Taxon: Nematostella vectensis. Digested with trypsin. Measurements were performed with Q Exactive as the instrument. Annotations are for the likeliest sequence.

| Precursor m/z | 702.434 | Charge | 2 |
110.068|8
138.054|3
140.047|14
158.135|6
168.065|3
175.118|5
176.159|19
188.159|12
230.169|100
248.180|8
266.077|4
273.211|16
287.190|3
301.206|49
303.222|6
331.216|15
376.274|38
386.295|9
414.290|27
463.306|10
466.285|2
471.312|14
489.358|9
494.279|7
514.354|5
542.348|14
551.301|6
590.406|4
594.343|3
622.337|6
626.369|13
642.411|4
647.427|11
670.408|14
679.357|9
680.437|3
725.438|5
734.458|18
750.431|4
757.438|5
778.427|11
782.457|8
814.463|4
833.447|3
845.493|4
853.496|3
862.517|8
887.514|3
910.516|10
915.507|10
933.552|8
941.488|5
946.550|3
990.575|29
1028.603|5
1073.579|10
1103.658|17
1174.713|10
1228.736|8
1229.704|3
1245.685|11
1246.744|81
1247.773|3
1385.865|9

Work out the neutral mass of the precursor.
1402.853 Da; that is (m/z − 1.00728) times 2.

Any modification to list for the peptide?
Yes, record a TMT 6/10/11-plex tag on the N-terminus and a TMT 6/10/11-plex tag on K10.

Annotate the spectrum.
376.274  y1
489.358  y2
590.406  y3
647.427  y4
734.458  y5
862.517  y6
933.552  y7
990.575  y8
1103.658  y9
301.206  b1
414.290  b2
471.312  b3
542.348  b4
670.408  b5
757.438  b6
814.463  b7
915.507  b8
845.493  y6-NH3
273.211  a1
386.295  a2
514.354  a4
642.411  a5
887.514  a8
230.169  intact tag

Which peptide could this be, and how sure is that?
[+229.1629]-AIGAQSGTLK[+229.1629]
ID confidence: 0.99
Other possibilities: none in contention

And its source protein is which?
F5/8 type C domain-containing protein (NEMVEDRAFT_v1g105429, A7S5M9), residues 313 to 322.